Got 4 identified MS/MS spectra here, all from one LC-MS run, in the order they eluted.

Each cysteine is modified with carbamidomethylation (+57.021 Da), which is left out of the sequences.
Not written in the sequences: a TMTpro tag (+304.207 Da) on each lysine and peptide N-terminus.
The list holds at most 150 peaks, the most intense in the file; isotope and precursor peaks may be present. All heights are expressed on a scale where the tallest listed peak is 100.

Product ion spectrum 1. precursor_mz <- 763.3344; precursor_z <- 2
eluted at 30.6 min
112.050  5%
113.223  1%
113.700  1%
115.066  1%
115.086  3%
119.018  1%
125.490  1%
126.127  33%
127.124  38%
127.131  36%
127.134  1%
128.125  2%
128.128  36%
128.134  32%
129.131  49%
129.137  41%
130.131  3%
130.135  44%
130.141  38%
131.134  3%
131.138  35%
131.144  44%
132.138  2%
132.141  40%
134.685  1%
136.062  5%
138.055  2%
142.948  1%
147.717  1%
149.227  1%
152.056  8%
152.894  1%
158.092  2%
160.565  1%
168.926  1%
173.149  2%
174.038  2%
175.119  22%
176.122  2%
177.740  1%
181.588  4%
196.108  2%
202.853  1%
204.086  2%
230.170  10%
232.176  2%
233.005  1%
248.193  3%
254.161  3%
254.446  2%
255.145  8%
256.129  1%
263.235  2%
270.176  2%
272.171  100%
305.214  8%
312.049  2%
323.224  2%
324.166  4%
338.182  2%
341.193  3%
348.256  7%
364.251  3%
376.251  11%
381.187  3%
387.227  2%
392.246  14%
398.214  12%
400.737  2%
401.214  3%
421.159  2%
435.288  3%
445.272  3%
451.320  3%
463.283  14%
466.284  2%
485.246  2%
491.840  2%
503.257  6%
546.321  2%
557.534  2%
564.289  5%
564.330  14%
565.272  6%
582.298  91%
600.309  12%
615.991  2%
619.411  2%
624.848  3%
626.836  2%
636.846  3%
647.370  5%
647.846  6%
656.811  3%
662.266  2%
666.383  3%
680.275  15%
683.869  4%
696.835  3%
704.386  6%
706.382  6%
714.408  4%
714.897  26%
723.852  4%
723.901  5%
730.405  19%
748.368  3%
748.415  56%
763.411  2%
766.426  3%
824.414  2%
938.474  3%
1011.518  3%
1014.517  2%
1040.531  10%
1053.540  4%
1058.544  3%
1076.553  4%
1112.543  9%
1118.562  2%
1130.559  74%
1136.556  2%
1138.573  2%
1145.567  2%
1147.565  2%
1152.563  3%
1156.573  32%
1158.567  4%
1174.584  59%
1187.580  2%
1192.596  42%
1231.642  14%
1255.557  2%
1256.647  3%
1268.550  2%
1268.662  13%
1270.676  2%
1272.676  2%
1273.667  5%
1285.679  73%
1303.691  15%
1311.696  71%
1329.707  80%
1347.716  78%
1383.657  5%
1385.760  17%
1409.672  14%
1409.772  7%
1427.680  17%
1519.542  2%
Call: SATTT[Phospho]PSGS[Phospho]PR, 0.85; or SATT[Phospho]TPSGS[Phospho]PR, 0.10
Modified residues: phosphorylation on T5 and phosphorylation on S9; Molecular formula: C50[13C]7H99N15[15N]2O27P2; Precursor error: -0.3 ppm; Matched intensity: 48%; Protein match: AP2-associated protein kinase 1 (Aak1, Q3UHJ0)
Annotated peaks, assuming the first:
* 126.127 = reporter
* 127.124 = reporter
* 127.131 = reporter
* 127.134 = reporter
* 128.125 = reporter
* 128.128 = reporter
* 128.134 = reporter
* 129.131 = reporter
* 129.137 = reporter
* 130.131 = reporter
* 130.135 = reporter
* 130.141 = reporter
* 131.134 = reporter
* 131.138 = reporter
* 131.144 = reporter
* 132.138 = reporter
* 132.141 = reporter
* 158.092 = y1-NH3
* 175.119 = y1
* 176.122 = y1 13C
* 254.161 = y2-H2O
* 255.145 = y2-NH3
* 272.171 = y2
* 305.214 = whole tag
* 341.193 = y3-H3PO4
* 364.251 = a1
* 392.246 = b1
* 398.214 = y4-H3PO4
* 421.159 = y3-H2O
* 435.288 = a2
* 445.272 = b2-H2O
* 463.283 = b2
* 485.246 = y5-H3PO4
* 546.321 = b3-H2O
* 564.330 = b3
* 582.298 = y6-H3PO4
* 647.370 = b4-H2O
* 662.266 = y6-H2O
* 680.275 = y6
* 748.415 = b5-H3PO4

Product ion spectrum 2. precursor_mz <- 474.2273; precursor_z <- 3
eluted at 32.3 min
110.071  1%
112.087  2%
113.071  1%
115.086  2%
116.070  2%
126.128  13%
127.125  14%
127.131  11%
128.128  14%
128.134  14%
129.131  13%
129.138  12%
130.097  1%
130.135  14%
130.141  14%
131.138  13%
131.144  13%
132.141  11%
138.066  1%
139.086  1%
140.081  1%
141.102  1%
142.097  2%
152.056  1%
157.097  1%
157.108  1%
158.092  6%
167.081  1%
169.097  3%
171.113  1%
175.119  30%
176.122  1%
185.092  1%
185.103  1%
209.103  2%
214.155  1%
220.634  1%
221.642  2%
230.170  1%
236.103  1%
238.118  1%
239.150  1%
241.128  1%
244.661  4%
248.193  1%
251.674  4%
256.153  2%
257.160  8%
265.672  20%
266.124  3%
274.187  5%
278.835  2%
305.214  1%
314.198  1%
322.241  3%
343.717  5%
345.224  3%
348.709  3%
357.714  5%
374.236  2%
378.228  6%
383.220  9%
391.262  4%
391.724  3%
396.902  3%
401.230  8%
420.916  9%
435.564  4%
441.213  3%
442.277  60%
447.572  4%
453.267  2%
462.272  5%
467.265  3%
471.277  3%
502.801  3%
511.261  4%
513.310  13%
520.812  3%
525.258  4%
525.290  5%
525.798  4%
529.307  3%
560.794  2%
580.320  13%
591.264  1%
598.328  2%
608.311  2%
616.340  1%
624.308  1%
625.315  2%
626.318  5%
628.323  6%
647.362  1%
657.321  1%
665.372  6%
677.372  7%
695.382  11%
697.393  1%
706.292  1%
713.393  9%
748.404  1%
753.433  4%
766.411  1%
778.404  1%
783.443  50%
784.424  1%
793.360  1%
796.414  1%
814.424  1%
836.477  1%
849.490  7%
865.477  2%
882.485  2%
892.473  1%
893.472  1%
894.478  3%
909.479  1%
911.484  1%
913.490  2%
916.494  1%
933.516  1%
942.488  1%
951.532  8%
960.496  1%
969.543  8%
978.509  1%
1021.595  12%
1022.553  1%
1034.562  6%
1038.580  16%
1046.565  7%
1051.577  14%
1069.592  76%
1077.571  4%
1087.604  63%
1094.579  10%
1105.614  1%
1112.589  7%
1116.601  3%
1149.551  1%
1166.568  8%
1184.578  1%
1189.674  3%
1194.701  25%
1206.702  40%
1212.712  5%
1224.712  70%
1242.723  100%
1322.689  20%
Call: S[Phospho]RPSS[Phospho]PAVR, 0.95; or S[Phospho]RPS[Phospho]SPAVR, 0.05
Modified residues: phosphorylation on S1 and phosphorylation on S5; Molecular formula: C47[13C]7H96N16[15N]2O22P2; Precursor error: +0.2 ppm; Matched intensity: 29%; Protein match: Zinc finger Ran-binding domain-containing protein 2 (Zranb2, Q9R020)
Annotated peaks, assuming the first:
* 112.087 = imm. R-NH3
* 126.128 = reporter
* 127.125 = reporter
* 127.131 = reporter
* 128.128 = reporter
* 128.134 = reporter
* 129.131 = reporter
* 129.138 = reporter
* 130.135 = reporter
* 130.141 = reporter
* 131.138 = reporter
* 131.144 = reporter
* 132.141 = reporter
* 157.108 = y1-H2O
* 158.092 = y1-NH3
* 175.119 = y1
* 176.122 = y1 13C
* 221.642 = y4++
* 256.153 = y5-H3PO4++
* 257.160 = y2-NH3
* 265.672 = b2-H3PO4++
* 274.187 = y2
* 305.214 = whole tag
* 314.198 = b3-H3PO4++
* 345.224 = y3
* 357.714 = b4-H3PO4++
* 441.213 = b5-H3PO4++
* 442.277 = y4
* 525.258 = b7-H3PO4++
* 591.264 = y5-H2O
* 598.328 = y6-H3PO4
* 695.382 = y7-H3PO4
* 793.360 = y7

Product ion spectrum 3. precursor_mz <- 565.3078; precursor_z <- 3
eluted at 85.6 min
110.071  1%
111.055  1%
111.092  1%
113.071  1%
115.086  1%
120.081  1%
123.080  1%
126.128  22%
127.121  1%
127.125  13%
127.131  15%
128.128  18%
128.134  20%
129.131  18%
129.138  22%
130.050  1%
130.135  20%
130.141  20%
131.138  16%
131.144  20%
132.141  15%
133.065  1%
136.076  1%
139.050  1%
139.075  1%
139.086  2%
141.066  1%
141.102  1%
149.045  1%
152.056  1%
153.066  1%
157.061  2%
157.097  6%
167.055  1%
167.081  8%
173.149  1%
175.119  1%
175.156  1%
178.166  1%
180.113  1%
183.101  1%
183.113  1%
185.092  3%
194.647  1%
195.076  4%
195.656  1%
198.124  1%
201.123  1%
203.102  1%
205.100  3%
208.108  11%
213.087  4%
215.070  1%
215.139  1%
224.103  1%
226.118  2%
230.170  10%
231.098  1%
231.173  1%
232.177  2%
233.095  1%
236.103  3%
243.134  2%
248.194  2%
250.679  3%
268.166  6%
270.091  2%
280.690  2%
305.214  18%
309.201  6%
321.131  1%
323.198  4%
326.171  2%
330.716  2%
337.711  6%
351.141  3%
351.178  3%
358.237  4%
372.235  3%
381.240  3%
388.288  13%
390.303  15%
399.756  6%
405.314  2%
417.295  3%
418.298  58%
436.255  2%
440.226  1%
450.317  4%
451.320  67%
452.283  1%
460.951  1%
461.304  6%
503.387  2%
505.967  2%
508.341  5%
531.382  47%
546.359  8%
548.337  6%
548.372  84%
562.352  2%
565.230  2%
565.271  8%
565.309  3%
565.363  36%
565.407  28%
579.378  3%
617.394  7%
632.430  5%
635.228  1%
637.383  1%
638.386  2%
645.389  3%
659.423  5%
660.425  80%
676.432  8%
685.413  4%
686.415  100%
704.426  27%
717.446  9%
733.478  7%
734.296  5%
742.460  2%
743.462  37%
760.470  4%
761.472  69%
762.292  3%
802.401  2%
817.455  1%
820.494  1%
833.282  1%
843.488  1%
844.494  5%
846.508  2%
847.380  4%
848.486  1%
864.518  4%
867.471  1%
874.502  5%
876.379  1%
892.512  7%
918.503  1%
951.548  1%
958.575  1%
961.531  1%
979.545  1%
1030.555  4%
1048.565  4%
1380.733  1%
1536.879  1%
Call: IIETMSS[Phospho]PK, 0.99
Modified residues: phosphorylation on S7; Molecular formula: C59[13C]14H127N12[15N]4O24PS; Precursor error: -0.2 ppm; Matched intensity: 65%; Protein match: Kinesin-like protein KIF20B (Kif20b, Q80WE4)
Annotated peaks:
* 126.128 = reporter
* 127.121 = reporter
* 127.125 = reporter
* 127.131 = reporter
* 128.128 = reporter
* 128.134 = reporter
* 129.131 = reporter
* 129.138 = reporter
* 130.135 = reporter
* 130.141 = reporter
* 131.138 = reporter
* 131.144 = reporter
* 132.141 = reporter
* 203.102 = int(ET-CO)
* 205.100 = int(TM-CO)
* 213.087 = int(ET-H2O)
* 215.139 = int(IE-CO)
* 231.098 = int(ET)
* 233.095 = int(TM)
* 243.134 = int(IE)
* 305.214 = whole tag
* 309.201 = y3-H3PO4++
* 390.303 = a1
* 418.298 = b1
* 451.320 = y1
* 503.387 = a2
* 531.382 = b2
* 548.372 = y2
* 565.309 = parent+++
* 617.394 = y3-H3PO4
* 632.430 = a3
* 660.425 = b3
* 704.426 = y4-H3PO4
* 733.478 = a4
* 743.462 = b4-H2O
* 761.472 = b4
* 802.401 = y4
* 864.518 = a5
* 874.502 = b5-H2O
* 892.512 = b5
* 951.548 = a6
* 961.531 = b6-H2O
* 979.545 = b6
* 1048.565 = b7-H3PO4

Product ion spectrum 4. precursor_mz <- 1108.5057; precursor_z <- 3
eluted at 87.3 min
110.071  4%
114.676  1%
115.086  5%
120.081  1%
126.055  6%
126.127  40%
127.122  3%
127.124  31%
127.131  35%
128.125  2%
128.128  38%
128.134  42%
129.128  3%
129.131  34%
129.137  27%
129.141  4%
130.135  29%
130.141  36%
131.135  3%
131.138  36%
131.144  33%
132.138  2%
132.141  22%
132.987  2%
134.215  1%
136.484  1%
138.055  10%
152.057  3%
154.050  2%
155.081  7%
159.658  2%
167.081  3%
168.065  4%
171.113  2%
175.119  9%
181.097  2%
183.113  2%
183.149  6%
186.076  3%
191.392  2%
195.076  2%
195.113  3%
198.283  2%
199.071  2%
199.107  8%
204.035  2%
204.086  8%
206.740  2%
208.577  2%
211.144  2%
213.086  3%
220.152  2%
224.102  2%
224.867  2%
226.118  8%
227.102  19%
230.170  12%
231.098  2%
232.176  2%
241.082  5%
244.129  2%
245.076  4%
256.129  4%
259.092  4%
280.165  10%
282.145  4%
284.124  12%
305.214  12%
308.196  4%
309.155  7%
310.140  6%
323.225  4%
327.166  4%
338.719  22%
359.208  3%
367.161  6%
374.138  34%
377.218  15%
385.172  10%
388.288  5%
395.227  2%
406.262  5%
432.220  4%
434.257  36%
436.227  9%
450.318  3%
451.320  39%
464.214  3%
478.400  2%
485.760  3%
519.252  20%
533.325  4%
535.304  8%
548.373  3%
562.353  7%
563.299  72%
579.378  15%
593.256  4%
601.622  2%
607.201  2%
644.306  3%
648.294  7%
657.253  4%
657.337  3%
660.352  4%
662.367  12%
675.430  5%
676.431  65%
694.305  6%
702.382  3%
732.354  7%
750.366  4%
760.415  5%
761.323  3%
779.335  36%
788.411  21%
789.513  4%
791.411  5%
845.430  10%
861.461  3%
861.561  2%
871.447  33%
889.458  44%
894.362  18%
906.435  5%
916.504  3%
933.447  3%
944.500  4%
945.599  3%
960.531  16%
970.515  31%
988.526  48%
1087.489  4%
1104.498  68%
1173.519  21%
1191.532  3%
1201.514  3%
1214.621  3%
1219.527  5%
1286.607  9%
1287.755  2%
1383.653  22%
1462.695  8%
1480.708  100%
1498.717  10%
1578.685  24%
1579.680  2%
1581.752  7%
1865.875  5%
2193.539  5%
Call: EEPQTVPEM[Oxidation]PGETPPLS[Phospho]PIDMESQER, 0.99
Modified residues: oxidation on M9 and phosphorylation on S17; Molecular formula: C131[13C]7H221N32[15N]2O54PS2; Precursor error: +0.2 ppm; Matched intensity: 73%; Protein match: Transcription factor Jun (Jun, P05627)
Annotated peaks:
* 126.127 = reporter
* 127.122 = reporter
* 127.124 = reporter
* 127.131 = reporter
* 128.125 = reporter
* 128.128 = reporter
* 128.134 = reporter
* 129.128 = reporter
* 129.131 = reporter
* 129.137 = reporter
* 129.141 = reporter
* 130.135 = reporter
* 130.141 = reporter
* 131.135 = reporter
* 131.138 = reporter
* 131.144 = reporter
* 132.138 = reporter
* 132.141 = reporter
* 155.081 = int(PG)
* 171.113 = int(TP-CO)
* 175.119 = y1
* 181.097 = int(TP-H2O)
* 183.149 = int(PL-CO)
* 195.113 = int(PP)
* 199.107 = int(TP)
* 211.144 = int(PL)
* 213.086 = int(ET-H2O)
* 226.118 = int(PQ)
* 227.102 = int(EP)
* 231.098 = int(ET)
* 284.124 = int(PGE)
* 305.214 = whole tag
* 308.196 = int(PPL)
* 309.155 = int(PQT-H2O)
* 327.166 = int(PQT)
* 374.138 = int(PEM[Oxidation])
* 385.172 = int(PGET)
* 406.262 = a1
* 432.220 = y3
* 434.257 = b1
* 519.252 = y4
* 535.304 = a2
* 563.299 = b2
* 648.294 = y5
* 657.253 = int(PEM[Oxidation]PGE)
* 660.352 = b3
* 760.415 = a4
* 761.323 = y6-H2O
* 779.335 = y6
* 788.411 = b4
* 861.461 = a5
* 871.447 = b5-H2O
* 889.458 = b5
* 894.362 = y7
* 960.531 = a6
* 970.515 = b6-H2O
* 988.526 = b6
* 1104.498 = y9
* 1173.519 = y10-H3PO4
* 1214.621 = b8
* 1286.607 = y11-H3PO4
* 1383.653 = y12-H3PO4
* 1480.708 = y13-H3PO4
* 1498.717 = b11-NH3
* 1578.685 = y13
* 1579.680 = y13 13C
* 1581.752 = y14-H3PO4

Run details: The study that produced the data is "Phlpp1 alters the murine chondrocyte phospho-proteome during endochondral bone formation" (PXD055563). Origin (species): Mus musculus. The sample: material: chondrocytes; extract: phosphopeptide enriched (Fe-NTA); fraction: 04. The digesting enzyme was trypsin. Measured on Orbitrap Fusion Lumos.